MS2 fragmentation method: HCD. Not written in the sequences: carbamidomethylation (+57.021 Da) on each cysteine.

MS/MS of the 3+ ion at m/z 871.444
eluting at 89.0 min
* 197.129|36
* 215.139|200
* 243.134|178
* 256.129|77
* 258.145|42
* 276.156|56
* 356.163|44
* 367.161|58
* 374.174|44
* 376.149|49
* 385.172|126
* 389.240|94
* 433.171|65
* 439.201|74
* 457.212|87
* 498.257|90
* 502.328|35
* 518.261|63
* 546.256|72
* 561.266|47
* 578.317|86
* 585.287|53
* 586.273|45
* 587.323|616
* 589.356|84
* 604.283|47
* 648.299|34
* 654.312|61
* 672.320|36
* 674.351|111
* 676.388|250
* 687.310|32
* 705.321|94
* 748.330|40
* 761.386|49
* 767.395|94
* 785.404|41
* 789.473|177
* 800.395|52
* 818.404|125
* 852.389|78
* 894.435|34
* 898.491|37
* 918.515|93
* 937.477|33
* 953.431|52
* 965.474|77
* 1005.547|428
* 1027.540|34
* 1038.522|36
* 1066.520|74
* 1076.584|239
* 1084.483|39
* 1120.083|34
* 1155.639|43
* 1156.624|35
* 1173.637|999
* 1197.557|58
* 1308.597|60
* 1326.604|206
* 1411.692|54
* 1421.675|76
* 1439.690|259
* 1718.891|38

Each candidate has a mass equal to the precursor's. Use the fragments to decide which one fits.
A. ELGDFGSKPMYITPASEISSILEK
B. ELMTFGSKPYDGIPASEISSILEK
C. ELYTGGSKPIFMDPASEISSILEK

Final answer: B, ELMTFGSKPYDGIPASEISSILEK.

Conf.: firm
Peaks accounted for:
ion	m/z
a2	215.139
b2	243.134
internal PAS	256.129
y2-H2O	258.145
y2	276.156
b3-H2O	356.163
b3	374.174
internal PYD	376.149
internal PASE	385.172
y3	389.240
internal PYDG	433.171
b4-H2O	457.212
internal PASEI	498.257
y4	502.328
internal PYDGI	546.256
y11-H2O++	578.317
internal PASEIS	585.287
y11++	587.323
y5	589.356
b5-H2O	604.283
y6	676.388
b7-H2O	748.330
y7	789.473
b8	894.435
y8	918.515
y9	1005.547
y10	1076.584
y21++	1120.083
y11	1173.637
b12-H2O	1308.597
b12	1326.604
a13	1411.692
b13-H2O	1421.675
b13	1439.690
y16	1718.891